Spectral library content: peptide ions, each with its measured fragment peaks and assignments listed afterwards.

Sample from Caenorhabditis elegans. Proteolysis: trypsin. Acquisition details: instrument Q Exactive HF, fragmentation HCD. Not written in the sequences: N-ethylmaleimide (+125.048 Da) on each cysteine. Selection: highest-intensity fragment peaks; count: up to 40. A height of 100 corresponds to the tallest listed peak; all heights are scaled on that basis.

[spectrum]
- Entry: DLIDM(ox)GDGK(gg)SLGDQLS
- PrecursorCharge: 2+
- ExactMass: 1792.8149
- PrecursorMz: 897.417
         m/z    intensity        label
--------------------------------------
     129.102           13
     136.076           15
     201.123           68           a2
     217.097            8
     219.134           12           y2
     229.118          100           b2
     244.093           17  internal DQ
     262.118           11
     263.070            9 internal DM(ox)
     276.134           11
     277.118           11
     301.114           27 internal GDQ
     312.156            8
     329.182            8       y3-H2O
     342.202           16           b3
     347.193            8           y3
     376.154            8 internal IDM(ox)
     414.199           17 internal LGDQ
     435.118           12 internal DM(ox)GD
     453.204            9
     457.229           17           b4
     482.261            8
     491.182            8
     501.232           14       y5-H2O
     539.284           11
     548.203           10
     604.264            9           b5
     672.331           12
     719.358            8           y7
     734.276           12
     800.385            8
     826.390            8
     934.392            8
     972.439            9
    1018.514           11           y9
    1075.472            9           b9
    1085.525            8
    1234.501           15
    1348.584            8
    1452.623            8          y13
Estimated probability: 99%

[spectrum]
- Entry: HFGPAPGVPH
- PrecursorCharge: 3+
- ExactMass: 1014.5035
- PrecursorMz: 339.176
         m/z    intensity        label
--------------------------------------
      71.069            6
      72.081            7   immonium V
      84.081            6
      86.097            8
     110.072           45   immonium H
     120.081           18   immonium F
     127.087            2 internal GP-CO
     129.102            6
     136.076            2
     138.066            3       y1-H2O
     155.081           10  internal GP
     156.077           33           y1
     166.061            2
     206.111            9
     207.124            2
     212.118            2
     219.149           11
     220.108            3         b4++
     226.155            2
     235.119           40       y2-H2O
     247.144            4
     253.129          100           y2
     253.640           44         y5++
     254.150            5 internal PGV
     257.139           11           a2
     271.140            4
     285.134           27           b2
     302.150            2 internal FGP
     311.150            3
     323.207            3
     324.146           25       b3-H2O
     332.192            3
     342.156           90           b3
     351.203            5 internal PGVP
     352.198            3           y3
     374.240            2
     409.219           15           y4
     482.251           11           a5
     506.272           13           y5
     510.246           17           b5
Estimated probability: 99%

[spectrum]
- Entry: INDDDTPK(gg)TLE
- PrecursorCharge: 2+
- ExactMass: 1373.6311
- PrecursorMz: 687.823
         m/z    intensity        label
--------------------------------------
     104.053           11
     130.050            8       y1-H2O
     148.060           46           y1
     183.113           25
     187.144           28 internal TL-CO
     200.139           15           a2
     211.108           22       b2-NH3
     215.139           31  internal TL
     228.134           52           b2
     230.077           18  internal ND
     237.134           12
     261.144           40           y2
     340.198           42 internal PK(gg)
     343.161           15           b3
     345.104            9 internal NDD
     413.251            7
     423.235           14 internal TPK(gg)-H2O
     441.246           57 internal TPK(gg)
     447.135            7 internal DDDT
     458.189            7           b4
     460.131           10 internal NDDD
     516.290           19
     526.336           11
     536.319           18
     542.293            8 internal TPK(gg)T
     543.168            9
     554.330           48 internal PK(gg)TL
     561.179           15
     655.377            7
     656.254           10       b6-H2O
     657.235            9       b6-NH3
     674.263           14           b6
     683.372           16       y5-H2O
     701.383          100           y5
     802.431           13           y6
    1013.455            7           b8
    1096.495           10       b9-H2O
    1114.497            9           b9
    1147.512           13           y9
    1261.552           10          y10
Estimated probability: 99%

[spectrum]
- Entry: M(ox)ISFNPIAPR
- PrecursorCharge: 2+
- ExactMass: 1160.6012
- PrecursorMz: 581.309
         m/z    intensity        label
--------------------------------------
      84.045            5
      84.081           18
      86.097           62 immonium L/I
      87.056            5   immonium N
     102.055            5
     110.072            6
     115.087            6
     120.081           22   immonium F
     129.102           11
     136.076           10
     141.102            5
     143.081            6
     146.060            7
     159.092           11
     169.134           28
     175.119            5           y1
     183.149            6
     188.071           81
     197.129            7     b2-CH4SO
     201.123            6  internal IS
     205.097           32
     233.132          100           a2
     255.145            6       y2-NH3
     261.127           33           b2
     272.172           16           y2
     284.160            5     b3-CH4SO
     330.148            7       b3-H2O
     343.209           14           y3
     348.159           14           b3
     512.782            8
     549.310            5    p-CH4SO++
     553.346           52           y5
     662.831            5
     667.389           23           y6
     727.410            8
     730.409            5
     814.457           28           y7
     901.489           83           y8
    1014.575            6           y9
    1024.556            7
Estimated probability: 99%

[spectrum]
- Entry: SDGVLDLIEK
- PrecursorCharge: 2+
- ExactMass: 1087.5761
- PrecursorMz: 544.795
         m/z    intensity        label
--------------------------------------
      84.081           18 immonium K-NH3
      86.097          100 immonium L/I
      87.056            8
      88.040           11   immonium D
     115.050           11
     120.081            8
     129.102           34       y1-H2O
     131.082           10
     132.102           10
     136.076            7
     147.113           13           y1
     157.061           39
     157.097            6  internal GV
     175.071           37           a2
     185.128           12
     187.108            9
     197.129            7
     200.139           21
     201.123           12 internal LD-CO
     203.066           53           b2
     215.139            6
     226.118            8
     229.118           26  internal LD
     258.145           14       y2-H2O
     260.088           64           b3
     276.155           19           y2
     295.140           15
     300.156           11
     313.151           40
     314.207            7
     331.161           25           a4
     342.202           35 internal LDL
     359.155            9           b4
     385.208            6 internal DGVL
     389.239           16           y3
     498.292            8
     502.323           18           y4
     617.351           27           y5
     730.435           89           y6
     886.525           36           y8
Estimated probability: 99%